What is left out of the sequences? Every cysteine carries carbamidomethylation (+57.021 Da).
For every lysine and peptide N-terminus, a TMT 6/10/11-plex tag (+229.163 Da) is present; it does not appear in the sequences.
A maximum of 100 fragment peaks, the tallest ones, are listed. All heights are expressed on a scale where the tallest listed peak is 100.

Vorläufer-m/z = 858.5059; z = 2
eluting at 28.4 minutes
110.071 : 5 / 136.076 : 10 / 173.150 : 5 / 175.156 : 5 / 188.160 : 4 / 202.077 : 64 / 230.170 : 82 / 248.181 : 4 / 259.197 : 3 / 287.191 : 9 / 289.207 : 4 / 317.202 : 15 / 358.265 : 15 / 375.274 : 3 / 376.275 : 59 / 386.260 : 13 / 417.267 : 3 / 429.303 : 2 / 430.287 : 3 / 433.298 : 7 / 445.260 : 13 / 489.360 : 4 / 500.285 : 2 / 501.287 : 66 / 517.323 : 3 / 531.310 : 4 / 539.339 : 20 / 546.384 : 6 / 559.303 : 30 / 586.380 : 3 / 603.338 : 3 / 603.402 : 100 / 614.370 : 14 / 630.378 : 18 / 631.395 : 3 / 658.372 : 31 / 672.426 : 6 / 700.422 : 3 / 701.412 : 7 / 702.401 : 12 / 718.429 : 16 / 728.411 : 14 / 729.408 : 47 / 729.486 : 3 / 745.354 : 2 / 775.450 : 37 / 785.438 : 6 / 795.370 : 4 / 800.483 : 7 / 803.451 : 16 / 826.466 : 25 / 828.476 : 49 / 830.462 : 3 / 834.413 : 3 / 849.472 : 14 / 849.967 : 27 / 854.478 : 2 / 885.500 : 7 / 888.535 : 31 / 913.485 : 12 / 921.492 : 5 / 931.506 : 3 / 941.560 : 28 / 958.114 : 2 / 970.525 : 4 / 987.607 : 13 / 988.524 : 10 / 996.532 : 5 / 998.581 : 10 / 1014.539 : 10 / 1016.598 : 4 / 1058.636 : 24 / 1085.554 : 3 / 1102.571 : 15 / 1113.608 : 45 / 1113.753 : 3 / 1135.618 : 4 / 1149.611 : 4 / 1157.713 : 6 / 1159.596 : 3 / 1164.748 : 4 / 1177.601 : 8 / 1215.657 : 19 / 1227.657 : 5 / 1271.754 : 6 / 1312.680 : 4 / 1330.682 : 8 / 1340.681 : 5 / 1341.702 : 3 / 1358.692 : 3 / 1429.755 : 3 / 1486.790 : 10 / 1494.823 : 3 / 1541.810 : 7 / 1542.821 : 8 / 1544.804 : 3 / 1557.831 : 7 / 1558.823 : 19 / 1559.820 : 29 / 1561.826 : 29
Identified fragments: 230.170 intact tag, 289.207 a1, 317.202 b1, 358.265 y1-H2O, 376.275 y1, 417.267 a2, 445.260 b2, 489.360 y2, 531.310 a3, 546.384 y3, 559.303 b3, 586.380 y4-NH3, 603.402 y4, 630.378 a4, 658.372 b4, 701.412 a5, 718.429 y5, 729.408 b5, 775.450 y6, 800.483 a6, 828.476 b6, 888.535 y7, 941.560 b7, 987.607 y8, 998.581 b8, 1058.636 y9, 1113.608 b9, 1157.713 y10, 1227.657 b11, 1271.754 y11
Best hit: SQNVAVIGDGGIK, very strong
PTMs: only the fixed ones | Calculated mass: 1714.9983 Da | Precursor error: -0.6 ppm | Share of listed intensity explained: 52% | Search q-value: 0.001 | Precursor neutral mass: 1714.997 Da
Probable second peptide in the scan: GVDINGQTYYK, charge 2, m/z 858.47; its peaks: 386.260 b2, 501.287 b3, 539.339 y2, 614.370 b4, 702.401 y3, 728.411 b5, 785.438 b6, 803.451 y4, 931.506 y5, 988.524 y6, 1014.539 b8, 1102.571 y7, 1177.601 b9, 1215.657 y8, 1330.682 y9, 1429.755 y10

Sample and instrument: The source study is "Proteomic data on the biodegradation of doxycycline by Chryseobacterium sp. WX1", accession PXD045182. The sample was sourced from Chryseobacterium sp. P567. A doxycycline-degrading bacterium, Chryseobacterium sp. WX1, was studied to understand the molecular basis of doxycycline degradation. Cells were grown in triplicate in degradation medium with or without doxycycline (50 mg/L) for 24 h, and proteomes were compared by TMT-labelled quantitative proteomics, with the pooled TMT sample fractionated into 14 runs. Sample conditions: strain: WX1; material: cells; time: 24 h; medium: doxycycline degradation medium. Digested with trypsin. Peptides were fragmented with HCD and the spectra were recorded on Orbitrap Exploris 480.